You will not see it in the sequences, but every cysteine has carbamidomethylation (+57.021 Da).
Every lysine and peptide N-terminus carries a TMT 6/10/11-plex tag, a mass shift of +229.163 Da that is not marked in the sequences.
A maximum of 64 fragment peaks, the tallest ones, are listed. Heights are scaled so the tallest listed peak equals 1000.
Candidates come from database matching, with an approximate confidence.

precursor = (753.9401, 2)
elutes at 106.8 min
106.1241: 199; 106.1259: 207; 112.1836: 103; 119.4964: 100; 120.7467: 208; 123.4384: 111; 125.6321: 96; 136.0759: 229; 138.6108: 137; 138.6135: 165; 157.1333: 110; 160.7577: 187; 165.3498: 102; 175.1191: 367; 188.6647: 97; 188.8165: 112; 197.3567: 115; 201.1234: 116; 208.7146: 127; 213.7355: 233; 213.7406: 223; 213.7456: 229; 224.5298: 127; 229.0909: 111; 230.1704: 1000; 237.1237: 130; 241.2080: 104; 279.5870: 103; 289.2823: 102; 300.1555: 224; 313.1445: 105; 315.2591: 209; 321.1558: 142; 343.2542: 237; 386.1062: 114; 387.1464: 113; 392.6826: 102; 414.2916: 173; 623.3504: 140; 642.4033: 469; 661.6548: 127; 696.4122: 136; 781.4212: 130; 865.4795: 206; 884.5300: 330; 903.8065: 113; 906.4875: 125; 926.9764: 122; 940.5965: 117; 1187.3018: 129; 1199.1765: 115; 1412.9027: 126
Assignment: LALDLEIATYR (prob. 55%); else LALDIEIATYR (prob. 45%)
These differ only by I and L, which have the same mass.
Fragment annotation (top candidate):
230.1704: tag ion
642.4033: b4
175.1191: y1
884.5300: b6
343.2542: b1
136.0759: imm Y
300.1555: int ALD
315.2591: a1
865.4795: y7
414.2916: b2
321.1558: y2-NH3
623.3504: y5

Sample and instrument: The sample is from Drosophila melanogaster. Digestion protease: trypsin. Fragment ions were generated by HCD.